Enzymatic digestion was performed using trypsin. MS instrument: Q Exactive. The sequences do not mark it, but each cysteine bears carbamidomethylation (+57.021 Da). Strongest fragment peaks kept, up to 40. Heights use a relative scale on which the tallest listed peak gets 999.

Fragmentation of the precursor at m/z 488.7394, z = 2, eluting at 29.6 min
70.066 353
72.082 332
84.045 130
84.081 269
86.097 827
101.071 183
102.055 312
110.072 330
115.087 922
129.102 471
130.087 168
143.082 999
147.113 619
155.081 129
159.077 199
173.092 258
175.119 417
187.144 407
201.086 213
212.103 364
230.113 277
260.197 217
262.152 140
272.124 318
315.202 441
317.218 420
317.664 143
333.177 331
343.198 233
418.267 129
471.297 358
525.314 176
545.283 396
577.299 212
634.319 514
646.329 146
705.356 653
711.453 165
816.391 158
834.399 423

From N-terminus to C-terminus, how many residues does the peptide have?
It contains 10 residues.

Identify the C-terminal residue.
Lysine (K).

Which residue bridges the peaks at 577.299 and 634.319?
Taking the difference yields 57.020, in agreement with glycine (G), residue mass 57.021.

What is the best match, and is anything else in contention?
1) AAEAGPFGQ[Deamidated]K (0.98)

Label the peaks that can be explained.
ion	m/z
y1	147.113
y3	333.177
y5	577.299
y6	634.319
y6++	317.664
y7	705.356
y8	834.399
b2	143.082
b3	272.124
y1-H2O	129.102
y1-NH3	130.087
y8-H2O	816.391
a2	115.087
int(GP)	155.081
int(AE-CO)	173.092
int(AE)	201.086
imm(P)	70.066
imm(E-H2O)	84.045
imm(K-NH3)	84.081
imm(E)	102.055

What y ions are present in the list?
y1, y3, y5, y6, y7 and y8.

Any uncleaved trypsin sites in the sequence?
No, none.